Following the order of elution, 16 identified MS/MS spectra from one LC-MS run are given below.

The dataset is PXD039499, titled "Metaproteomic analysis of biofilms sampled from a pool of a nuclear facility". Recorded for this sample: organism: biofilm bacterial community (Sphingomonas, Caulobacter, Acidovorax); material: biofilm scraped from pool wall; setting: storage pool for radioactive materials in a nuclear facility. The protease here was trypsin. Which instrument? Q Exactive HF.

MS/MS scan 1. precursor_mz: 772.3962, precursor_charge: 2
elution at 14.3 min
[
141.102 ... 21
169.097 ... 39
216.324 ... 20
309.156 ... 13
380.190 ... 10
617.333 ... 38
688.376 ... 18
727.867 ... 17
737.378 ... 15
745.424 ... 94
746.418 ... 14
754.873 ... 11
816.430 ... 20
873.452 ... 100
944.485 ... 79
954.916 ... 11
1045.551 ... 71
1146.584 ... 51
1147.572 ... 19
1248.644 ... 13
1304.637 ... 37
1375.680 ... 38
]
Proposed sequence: APAGTTTAGQAGGVQTR (0.99)
Observed mass: 1542.778 Da
Identified fragments: 617.333 [y6+], 688.376 [y7+], 816.430 [y8+], 873.452 [y9+], 944.485 [y10+], 1045.551 [y11+], 1146.584 [y12+], 1304.637 [y14+], 1375.680 [y15+], 169.097 [b2+], 727.867 [y16-H2O++], 380.190 [b5-H2O+], 141.102 [a2+]

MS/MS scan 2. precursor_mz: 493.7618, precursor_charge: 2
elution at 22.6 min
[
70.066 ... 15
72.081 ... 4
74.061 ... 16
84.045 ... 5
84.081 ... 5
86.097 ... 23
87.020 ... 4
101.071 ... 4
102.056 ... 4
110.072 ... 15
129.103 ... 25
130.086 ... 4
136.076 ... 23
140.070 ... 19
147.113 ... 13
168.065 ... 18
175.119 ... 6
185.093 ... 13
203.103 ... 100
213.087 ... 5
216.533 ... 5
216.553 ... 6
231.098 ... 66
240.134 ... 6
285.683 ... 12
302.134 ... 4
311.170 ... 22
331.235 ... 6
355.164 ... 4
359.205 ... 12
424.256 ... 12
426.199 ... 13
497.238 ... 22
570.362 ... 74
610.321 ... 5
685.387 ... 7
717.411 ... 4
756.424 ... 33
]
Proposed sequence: TEADPAAAIK (0.99)
Observed mass: 985.509 Da
Identified fragments: 147.113 [y1+], 331.235 [y3+], 570.362 [y6+], 285.683 [y6++], 685.387 [y7+], 756.424 [y8+], 231.098 [b2+], 302.134 [b3+], 129.103 [y1-H2O+], 130.086 [y1-NH3+], 213.087 [b2-H2O+], 74.061 [a1+], 203.103 [a2+], 240.134 [int(PAA)], 311.170 [int(PAAA)], 355.164 [int(ADPA)], 424.256 [int(PAAAI)], 70.066 [immonium P], 84.045 [immonium E-H2O], 84.081 [immonium K-NH3], 86.097 [immonium L/I], 102.056 [immonium E]

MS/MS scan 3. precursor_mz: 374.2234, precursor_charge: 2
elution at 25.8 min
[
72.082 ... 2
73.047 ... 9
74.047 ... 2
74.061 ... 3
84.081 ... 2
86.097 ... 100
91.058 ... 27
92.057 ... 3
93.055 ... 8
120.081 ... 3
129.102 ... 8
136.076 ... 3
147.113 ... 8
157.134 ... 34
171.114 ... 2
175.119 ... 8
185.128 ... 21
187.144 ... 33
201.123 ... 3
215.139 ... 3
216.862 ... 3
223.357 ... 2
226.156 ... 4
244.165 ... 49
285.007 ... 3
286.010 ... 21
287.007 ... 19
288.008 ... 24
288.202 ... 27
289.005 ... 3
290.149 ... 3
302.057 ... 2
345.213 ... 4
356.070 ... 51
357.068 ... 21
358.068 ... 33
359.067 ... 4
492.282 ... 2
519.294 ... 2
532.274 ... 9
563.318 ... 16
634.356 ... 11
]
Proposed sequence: LAAFTPK (0.99)
Observed mass: 746.432 Da
Identified fragments: 147.113 [y1+], 244.165 [y2+], 345.213 [y3+], 492.282 [y4+], 563.318 [y5+], 634.356 [y6+], 185.128 [b2+], 129.102 [y1-H2O+], 226.156 [y2-H2O+], 157.134 [a2+], 290.149 [int(AAF)], 74.061 [immonium T], 84.081 [immonium K-NH3], 86.097 [immonium L/I], 120.081 [immonium F]

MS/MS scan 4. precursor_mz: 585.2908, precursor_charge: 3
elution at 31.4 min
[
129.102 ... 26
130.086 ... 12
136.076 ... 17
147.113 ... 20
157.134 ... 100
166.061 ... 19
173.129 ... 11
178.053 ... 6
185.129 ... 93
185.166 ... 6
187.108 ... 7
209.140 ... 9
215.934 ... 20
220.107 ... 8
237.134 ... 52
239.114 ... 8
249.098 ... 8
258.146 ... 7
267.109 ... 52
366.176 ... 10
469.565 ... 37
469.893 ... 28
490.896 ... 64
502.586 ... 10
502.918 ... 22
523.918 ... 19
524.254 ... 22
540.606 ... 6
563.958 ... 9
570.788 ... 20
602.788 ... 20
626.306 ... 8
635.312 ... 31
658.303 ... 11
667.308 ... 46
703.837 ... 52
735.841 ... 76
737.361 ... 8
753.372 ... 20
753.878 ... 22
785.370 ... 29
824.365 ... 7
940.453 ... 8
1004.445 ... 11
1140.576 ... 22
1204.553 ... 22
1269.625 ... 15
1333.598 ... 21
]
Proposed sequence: ALVHESIYDRFM[+15.9949]EK (0.90)
Observed mass: 1752.851 Da
Identified fragments: 147.113 [y1+], 1004.445 [y7+], 1204.553 [y9+], 602.788 [y9++], 1333.598 [y10+], 667.308 [y10++], 735.841 [y11++], 490.896 [y11+++], 785.370 [y12++], 523.918 [y12+++], 185.129 [b2+], 129.102 [y1-H2O+], 130.086 [y1-NH3+], 258.146 [y2-H2O+], 824.365 [y6-NH3+], 940.453 [y7-CH4SO+], 570.788 [y9-CH4SO++], 635.312 [y10-CH4SO++], 658.303 [y10-H2O++], 703.837 [y11-CH4SO++], 753.372 [y12-CH4SO++], 157.134 [a2+], 563.958 [precursor-CH4SO+++], 209.140 [int(VH-CO)], 237.134 [int(VH)], 239.114 [int(HE-CO)], 249.098 [int(HE-H2O)], 267.109 [int(HE)], 366.176 [int(VHE)], 136.076 [immonium Y], 524.254 [y12+++ isotope], 753.878 [y12-CH4SO++ isotope]

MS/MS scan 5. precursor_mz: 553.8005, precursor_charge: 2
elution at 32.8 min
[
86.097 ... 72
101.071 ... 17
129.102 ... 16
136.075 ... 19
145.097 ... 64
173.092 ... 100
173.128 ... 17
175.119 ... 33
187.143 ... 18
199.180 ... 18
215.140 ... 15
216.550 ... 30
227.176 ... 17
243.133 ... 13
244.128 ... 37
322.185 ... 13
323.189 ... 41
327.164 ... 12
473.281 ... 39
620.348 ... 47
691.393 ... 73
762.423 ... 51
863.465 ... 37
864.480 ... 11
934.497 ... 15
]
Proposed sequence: TAATAAFGAVAR (0.99)
Observed mass: 1105.586 Da
Identified fragments: 175.119 [y1+], 473.281 [y5+], 620.348 [y6+], 691.393 [y7+], 762.423 [y8+], 863.465 [y9+], 934.497 [y10+], 173.092 [b2+], 244.128 [b3+], 327.164 [b4-H2O+], 145.097 [a2+]

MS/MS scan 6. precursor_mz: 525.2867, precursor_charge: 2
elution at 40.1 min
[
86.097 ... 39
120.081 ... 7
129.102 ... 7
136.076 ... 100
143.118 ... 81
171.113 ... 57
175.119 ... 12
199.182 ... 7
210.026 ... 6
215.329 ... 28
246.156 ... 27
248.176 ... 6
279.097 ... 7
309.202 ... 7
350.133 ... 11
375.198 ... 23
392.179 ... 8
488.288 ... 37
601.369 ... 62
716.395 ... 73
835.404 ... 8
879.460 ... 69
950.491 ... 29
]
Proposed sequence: VAYDLIEAR (0.99)
Observed mass: 1048.559 Da
Identified fragments: 175.119 [y1+], 246.156 [y2+], 375.198 [y3+], 488.288 [y4+], 601.369 [y5+], 716.395 [y6+], 879.460 [y7+], 950.491 [y8+], 171.113 [b2+], 143.118 [a2+], 279.097 [int(YD)], 350.133 [int(AYD)], 86.097 [immonium L/I], 136.076 [immonium Y]

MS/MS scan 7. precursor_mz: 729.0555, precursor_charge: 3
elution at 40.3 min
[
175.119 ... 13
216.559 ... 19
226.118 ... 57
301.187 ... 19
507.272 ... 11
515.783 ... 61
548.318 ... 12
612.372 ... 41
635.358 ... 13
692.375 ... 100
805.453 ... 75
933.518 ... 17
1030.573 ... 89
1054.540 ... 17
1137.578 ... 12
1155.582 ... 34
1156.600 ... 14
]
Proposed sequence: KVVVGEPDTETPQLGSPIYR (0.90)
Observed mass: 2184.145 Da
Identified fragments: 175.119 [y1+], 548.318 [y4+], 635.358 [y5+], 692.375 [y6+], 805.453 [y7+], 933.518 [y8+], 1030.573 [y9+], 515.783 [y9++], 612.372 [b6+], 1054.540 [b10+], 1155.582 [b11+], 507.272 [y9-NH3++], 1137.578 [b11-H2O+], 226.118 [int(PQ)]

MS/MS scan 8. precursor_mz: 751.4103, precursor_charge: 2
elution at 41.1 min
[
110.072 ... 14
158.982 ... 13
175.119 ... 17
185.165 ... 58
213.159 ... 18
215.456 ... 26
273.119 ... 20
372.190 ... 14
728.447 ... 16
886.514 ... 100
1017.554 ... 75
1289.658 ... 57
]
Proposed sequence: IVSGQMGTAAQLGLR (0.90)
Observed mass: 1500.806 Da
Identified fragments: 175.119 [y1+], 728.447 [y7+], 886.514 [y9+], 1017.554 [y10+], 1289.658 [y13+], 213.159 [b2+], 185.165 [a2+], 273.119 [int(SGQ)], 372.190 [int(VSGQ)]

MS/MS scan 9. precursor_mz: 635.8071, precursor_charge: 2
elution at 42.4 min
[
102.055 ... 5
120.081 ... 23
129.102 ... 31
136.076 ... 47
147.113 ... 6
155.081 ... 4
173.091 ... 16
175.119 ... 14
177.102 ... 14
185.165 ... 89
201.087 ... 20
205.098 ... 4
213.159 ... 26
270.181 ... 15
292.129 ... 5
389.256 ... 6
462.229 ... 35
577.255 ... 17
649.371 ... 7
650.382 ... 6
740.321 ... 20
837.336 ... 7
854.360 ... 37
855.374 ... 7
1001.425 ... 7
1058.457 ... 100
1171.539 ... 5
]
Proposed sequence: VLGFNYDTGER (0.99)
Observed mass: 1269.600 Da
Identified fragments: 175.119 [y1+], 462.229 [y4+], 577.255 [y5+], 740.321 [y6+], 854.360 [y7+], 1001.425 [y8+], 1058.457 [y9+], 1171.539 [y10+], 213.159 [b2+], 270.181 [b3+], 837.336 [y7-NH3+], 185.165 [a2+], 177.102 [int(GF-CO)], 205.098 [int(GF)], 102.055 [immonium E], 120.081 [immonium F], 136.076 [immonium Y]

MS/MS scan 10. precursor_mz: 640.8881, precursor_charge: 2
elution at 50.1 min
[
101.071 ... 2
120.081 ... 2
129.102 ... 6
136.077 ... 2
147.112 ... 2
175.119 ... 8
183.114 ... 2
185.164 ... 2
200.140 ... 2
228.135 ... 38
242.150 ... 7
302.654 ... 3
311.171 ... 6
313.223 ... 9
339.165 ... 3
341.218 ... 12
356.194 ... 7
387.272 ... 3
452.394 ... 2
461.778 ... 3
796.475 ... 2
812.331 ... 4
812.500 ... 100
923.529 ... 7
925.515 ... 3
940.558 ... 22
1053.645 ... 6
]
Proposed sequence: GGLLQPNTLVIR (0.90)
Observed mass: 1279.762 Da
Identified fragments: 175.119 [y1+], 387.272 [y3+], 812.500 [y7+], 940.558 [y8+], 1053.645 [y9+], 228.135 [b3+], 341.218 [b4+], 923.529 [y8-NH3+], 461.778 [y8-H2O++], 200.140 [a3+], 313.223 [a4+], 242.150 [int(LQ)], 101.071 [immonium Q]

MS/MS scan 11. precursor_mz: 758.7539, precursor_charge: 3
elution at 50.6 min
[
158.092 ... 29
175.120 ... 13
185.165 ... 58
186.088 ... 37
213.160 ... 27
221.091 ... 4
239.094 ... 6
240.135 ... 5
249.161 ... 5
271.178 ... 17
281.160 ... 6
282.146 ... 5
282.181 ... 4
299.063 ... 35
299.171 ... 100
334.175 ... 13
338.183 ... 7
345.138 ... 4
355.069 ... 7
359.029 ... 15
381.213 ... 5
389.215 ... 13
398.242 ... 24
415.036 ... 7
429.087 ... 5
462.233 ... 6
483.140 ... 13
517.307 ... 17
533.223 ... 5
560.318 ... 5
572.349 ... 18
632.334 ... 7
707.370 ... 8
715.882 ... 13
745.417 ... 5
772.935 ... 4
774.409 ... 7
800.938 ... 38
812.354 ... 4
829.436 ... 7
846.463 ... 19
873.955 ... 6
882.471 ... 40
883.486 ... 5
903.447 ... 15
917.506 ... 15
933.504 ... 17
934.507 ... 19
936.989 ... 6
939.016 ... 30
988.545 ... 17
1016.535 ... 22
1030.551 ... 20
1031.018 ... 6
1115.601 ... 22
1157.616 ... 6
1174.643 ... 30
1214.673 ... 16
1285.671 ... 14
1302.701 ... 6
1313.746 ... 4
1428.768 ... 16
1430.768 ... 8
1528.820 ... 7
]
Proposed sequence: NALVIYGLQQGSLATLDKNQK (0.99)
Observed mass: 2273.240 Da
Identified fragments: 389.215 [y3+], 517.307 [y4+], 632.334 [y5+], 745.417 [y6+], 846.463 [y7+], 917.506 [y8+], 1174.643 [y11+], 1302.701 [y12+], 1430.768 [y13+], 715.882 [y13++], 800.938 [y15++], 882.471 [y16++], 939.016 [y17++], 988.545 [y18++], 186.088 [b2+], 299.171 [b3+], 398.242 [b4+], 1157.616 [b11+], 1428.768 [b14+], 829.436 [y7-NH3+], 1285.671 [y12-NH3+], 707.370 [y13-NH3++], 873.955 [y16-NH3++], 281.160 [b3-H2O+], 282.146 [b3-NH3+], 381.213 [b4-NH3+], 934.507 [b18-H2O++], 158.092 [a2+], 271.178 [a3+], 185.165 [int(LV-CO)], 213.160 [int(LV)], 221.091 [int(YG)], 334.175 [int(IYG)], 462.233 [int(YGLQ)]

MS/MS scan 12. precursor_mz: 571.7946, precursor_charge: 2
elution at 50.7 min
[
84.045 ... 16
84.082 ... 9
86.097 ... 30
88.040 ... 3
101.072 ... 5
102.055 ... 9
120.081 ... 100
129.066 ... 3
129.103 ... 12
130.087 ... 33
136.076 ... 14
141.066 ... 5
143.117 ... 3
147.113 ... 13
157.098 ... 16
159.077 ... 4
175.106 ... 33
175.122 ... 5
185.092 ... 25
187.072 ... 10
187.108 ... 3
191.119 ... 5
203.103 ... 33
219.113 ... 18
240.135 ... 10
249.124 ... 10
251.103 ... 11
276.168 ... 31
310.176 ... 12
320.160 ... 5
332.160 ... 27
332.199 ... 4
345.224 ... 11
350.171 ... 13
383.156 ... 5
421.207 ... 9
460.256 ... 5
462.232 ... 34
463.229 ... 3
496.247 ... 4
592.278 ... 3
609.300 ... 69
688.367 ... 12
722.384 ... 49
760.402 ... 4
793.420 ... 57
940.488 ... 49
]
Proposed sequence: TTFALFGETR (0.99)
Observed mass: 1141.575 Da
Identified fragments: 175.122 [y1+], 276.168 [y2+], 462.232 [y4+], 609.300 [y5+], 722.384 [y6+], 793.420 [y7+], 940.488 [y8+], 203.103 [b2+], 350.171 [b3+], 421.207 [b4+], 592.278 [y5-NH3+], 185.092 [b2-H2O+], 332.160 [b3-H2O+], 175.106 [a2+], 159.077 [int(GE-CO)], 187.072 [int(GE)], 191.119 [int(FA-CO)], 219.113 [int(FA)], 249.124 [int(TF)], 320.160 [int(TFA)], 332.199 [int(FAL)], 84.045 [immonium E-H2O], 86.097 [immonium L/I], 102.055 [immonium E], 120.081 [immonium F]

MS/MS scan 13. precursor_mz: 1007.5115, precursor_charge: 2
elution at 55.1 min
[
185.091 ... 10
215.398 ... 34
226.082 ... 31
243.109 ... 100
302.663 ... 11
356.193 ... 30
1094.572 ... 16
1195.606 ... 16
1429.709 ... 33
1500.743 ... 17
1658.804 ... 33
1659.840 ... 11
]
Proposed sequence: NQIGTAYATYLDTAAIEAK (0.90)
Observed mass: 2013.008 Da
Identified fragments: 1094.572 [y10+], 1195.606 [y11+], 1429.709 [y13+], 1500.743 [y14+], 1658.804 [y16+], 243.109 [b2+], 356.193 [b3+], 226.082 [b2-NH3+]

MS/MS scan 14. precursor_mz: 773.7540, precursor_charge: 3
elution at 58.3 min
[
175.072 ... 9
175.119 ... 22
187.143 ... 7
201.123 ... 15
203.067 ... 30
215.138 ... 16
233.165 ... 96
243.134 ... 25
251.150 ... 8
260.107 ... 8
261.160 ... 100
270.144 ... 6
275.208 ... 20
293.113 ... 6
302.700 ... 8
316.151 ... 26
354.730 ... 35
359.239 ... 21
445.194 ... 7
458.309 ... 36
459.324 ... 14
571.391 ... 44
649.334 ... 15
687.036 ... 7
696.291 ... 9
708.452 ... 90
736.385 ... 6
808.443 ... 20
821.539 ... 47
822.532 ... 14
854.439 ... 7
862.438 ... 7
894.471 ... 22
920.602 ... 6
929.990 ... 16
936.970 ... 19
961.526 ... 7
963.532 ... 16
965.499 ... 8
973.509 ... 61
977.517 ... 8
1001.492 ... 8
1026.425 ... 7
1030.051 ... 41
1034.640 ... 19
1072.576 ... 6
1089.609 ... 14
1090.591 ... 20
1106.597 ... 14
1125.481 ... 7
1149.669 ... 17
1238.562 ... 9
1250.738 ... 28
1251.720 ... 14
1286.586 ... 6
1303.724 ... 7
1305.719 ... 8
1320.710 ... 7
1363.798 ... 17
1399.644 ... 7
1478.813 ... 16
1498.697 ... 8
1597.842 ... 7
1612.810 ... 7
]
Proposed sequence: IFISAGDHDLTDNVIHLVLAR (0.99)
Observed mass: 2318.240 Da
Identified fragments: 175.119 [y1+], 359.239 [y3+], 458.309 [y4+], 571.391 [y5+], 708.452 [y6+], 354.730 [y6++], 821.539 [y7+], 920.602 [y8+], 1034.640 [y9+], 1149.669 [y10+], 1250.738 [y11+], 1363.798 [y12+], 1478.813 [y13+], 808.443 [y14++], 894.471 [y16++], 929.990 [y17++], 973.509 [y18++], 1030.051 [y19++], 687.036 [y19+++], 261.160 [b2+], 1399.644 [b13+], 1498.697 [b14+], 233.165 [a2+], 187.143 [int(LT-CO)], 201.123 [int(IS)], 215.138 [int(LT)], 251.150 [int(IH)], 445.194 [int(DLTD)]

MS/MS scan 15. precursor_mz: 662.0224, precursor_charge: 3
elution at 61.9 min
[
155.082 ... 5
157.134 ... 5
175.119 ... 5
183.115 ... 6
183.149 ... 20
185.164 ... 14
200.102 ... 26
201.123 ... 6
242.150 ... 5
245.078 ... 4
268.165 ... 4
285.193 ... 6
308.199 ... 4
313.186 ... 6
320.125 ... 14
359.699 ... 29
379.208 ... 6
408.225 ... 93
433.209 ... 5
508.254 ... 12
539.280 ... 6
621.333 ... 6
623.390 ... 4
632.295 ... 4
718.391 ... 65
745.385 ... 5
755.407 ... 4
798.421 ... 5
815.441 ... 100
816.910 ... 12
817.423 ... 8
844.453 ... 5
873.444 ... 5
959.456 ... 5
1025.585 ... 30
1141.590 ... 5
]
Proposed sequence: GAAIGDFIVDPLPPIEFGR (0.99)
Observed mass: 1983.045 Da
Identified fragments: 175.119 [y1+], 379.208 [y3+], 508.254 [y4+], 621.333 [y5+], 718.391 [y6+], 359.699 [y6++], 815.441 [y7+], 408.225 [y7++], 1025.585 [y9+], 200.102 [b3+], 313.186 [b4+], 632.295 [b7+], 745.385 [b8+], 844.453 [b9+], 798.421 [y7-NH3+], 285.193 [a4+], 242.150 [int(AIG)], 308.199 [int(PLP)], 320.125 [int(GDF)], 433.209 [int(IGDF)]

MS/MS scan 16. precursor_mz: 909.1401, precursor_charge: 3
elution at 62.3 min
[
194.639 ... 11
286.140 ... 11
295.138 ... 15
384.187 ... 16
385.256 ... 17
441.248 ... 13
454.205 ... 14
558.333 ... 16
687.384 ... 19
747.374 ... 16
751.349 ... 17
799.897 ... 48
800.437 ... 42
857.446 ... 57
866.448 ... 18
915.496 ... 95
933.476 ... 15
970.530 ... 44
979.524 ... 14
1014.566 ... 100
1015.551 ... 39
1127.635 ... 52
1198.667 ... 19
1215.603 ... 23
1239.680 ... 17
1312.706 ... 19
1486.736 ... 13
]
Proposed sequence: VPMIYLESPANPTNALVDIEAVAAAR (0.90)
Observed mass: 2724.398 Da
Identified fragments: 558.333 [y6+], 687.384 [y7+], 915.496 [y9+], 1014.566 [y10+], 1127.635 [y11+], 1198.667 [y12+], 1312.706 [y13+], 441.248 [b4+], 933.476 [b8+], 1215.603 [b11+], 384.187 [int(ANPT)], 747.374 [int(PMIYLE)]